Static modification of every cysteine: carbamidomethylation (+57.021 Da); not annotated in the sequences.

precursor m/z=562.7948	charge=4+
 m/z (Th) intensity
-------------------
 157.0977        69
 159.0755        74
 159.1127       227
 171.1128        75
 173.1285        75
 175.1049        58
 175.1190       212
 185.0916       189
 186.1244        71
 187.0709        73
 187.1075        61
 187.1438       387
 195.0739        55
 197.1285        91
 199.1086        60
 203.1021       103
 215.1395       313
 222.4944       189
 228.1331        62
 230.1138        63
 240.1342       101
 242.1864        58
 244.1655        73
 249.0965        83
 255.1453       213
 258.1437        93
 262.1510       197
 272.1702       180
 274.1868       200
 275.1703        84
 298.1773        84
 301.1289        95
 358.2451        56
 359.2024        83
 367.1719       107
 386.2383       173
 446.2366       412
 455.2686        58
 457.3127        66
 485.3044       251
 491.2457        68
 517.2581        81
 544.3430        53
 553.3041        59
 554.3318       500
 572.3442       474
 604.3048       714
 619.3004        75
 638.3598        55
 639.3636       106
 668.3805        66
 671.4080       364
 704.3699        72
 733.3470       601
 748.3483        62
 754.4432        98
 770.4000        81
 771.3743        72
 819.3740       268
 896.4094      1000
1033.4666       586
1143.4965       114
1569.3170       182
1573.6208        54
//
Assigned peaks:
* 175.1190 = y1 +R
* 272.1702 = y2 +P
* 359.2024 = y3 +S
* 446.2366 = y4 +S
* 604.3048 = y6 +SA
* 733.3470 = y7 +E
* 367.1719 = y7++
* 896.4094 = y8 +Y
* 1033.4666 = y9 +H
* 186.1244 = b2 +KG
* 386.2383 = b4 +SI
* 485.3044 = b5 +V
* 572.3442 = b6 +S
* 671.4080 = b7 +V
* 255.1453 = b3-H2O
* 554.3318 = b6-H2O
* 754.4432 = b8-H2O
* 358.2451 = a4
* 457.3127 = a5
* 544.3430 = a6
* 157.0977 = internal-SP-CO
* 159.0755 = internal-SA
* 159.1127 = internal-VS-CO
* 185.0916 = internal-SP
* 187.1075 = internal-VS
* 187.1438 = internal-TL-CO
* 197.1285 = internal-TL-H2O
* 203.1021 = internal-TT
* 215.1395 = internal-TL
* 230.1138 = internal-TQ
* 240.1342 = internal-GSI-H2O
* 258.1437 = internal-GSI
* 301.1289 = internal-HY
Suggested sequence: KGSIVSVTTLTQHYESASSPR (0.99)
Modifications: none
Theoretical neutral mass: 2247.1495 Da
Error: +0.3 ppm
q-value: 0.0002
Protein match: Orotidine 5'-phosphate decarboxylase (BJF96_g406, A0A2J8CIQ9)
Organism: Verticillium dahliae
Order taken from the database: K1-G2, S3-I4, T8-Q12, S16-A17

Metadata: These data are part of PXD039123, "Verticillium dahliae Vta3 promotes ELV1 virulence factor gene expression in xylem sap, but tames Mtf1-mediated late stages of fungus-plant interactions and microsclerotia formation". Organism(s): Verticillium dahliae JR2. Recorded for this sample: strain: JR2; material: mycelium; medium: potato dextrose medium; time: 5 days growth; extract: GFP-Trap pull-down eluate. Enzymatic digestion was performed using trypsin. Instrument = Q Exactive HF. Processing: isotope clusters collapsed and converted to charge 1; other peaks left as measured.